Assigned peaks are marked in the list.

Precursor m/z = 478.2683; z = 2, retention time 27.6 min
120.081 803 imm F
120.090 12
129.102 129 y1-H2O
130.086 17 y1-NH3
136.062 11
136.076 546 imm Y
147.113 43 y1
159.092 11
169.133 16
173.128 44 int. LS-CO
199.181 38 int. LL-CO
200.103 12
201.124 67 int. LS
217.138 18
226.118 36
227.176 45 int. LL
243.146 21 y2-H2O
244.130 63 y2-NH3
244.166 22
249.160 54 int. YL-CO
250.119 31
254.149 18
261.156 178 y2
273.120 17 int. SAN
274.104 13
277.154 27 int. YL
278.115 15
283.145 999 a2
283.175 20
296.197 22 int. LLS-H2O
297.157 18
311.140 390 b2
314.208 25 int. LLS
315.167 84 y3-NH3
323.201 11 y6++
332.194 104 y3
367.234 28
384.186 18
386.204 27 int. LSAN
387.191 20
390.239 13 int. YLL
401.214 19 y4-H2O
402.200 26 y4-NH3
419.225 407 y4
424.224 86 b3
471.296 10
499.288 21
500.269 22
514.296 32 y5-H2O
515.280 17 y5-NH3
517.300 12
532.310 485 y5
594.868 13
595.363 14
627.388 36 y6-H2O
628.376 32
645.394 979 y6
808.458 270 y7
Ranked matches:
1. FYLLSANK | 0.99
Molecular formula: C46H70N10O12; Calculated mass: 954.5175 Da; Share of listed intensity explained: 93%; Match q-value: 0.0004; Protein match: Isoleucine--tRNA ligase (ileS, Q6LX78); Protein positions: 623-630; Organism: Methanococcus maripaludis; Order not shown by the fragments: none

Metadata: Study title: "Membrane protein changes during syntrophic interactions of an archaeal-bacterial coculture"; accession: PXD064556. The study covers Nitratidesulfovibrio vulgaris str. Hildenborough and Methanococcus maripaludis S2. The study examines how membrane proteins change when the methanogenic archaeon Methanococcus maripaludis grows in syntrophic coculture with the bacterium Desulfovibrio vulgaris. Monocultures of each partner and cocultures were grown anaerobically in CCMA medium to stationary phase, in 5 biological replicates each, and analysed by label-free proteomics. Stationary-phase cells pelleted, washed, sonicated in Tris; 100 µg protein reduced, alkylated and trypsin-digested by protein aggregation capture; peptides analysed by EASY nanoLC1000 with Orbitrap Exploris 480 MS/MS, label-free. The digest was prepared with trypsin. Fragmentation was carried out by HCD, with Orbitrap Exploris 480 as the instrument.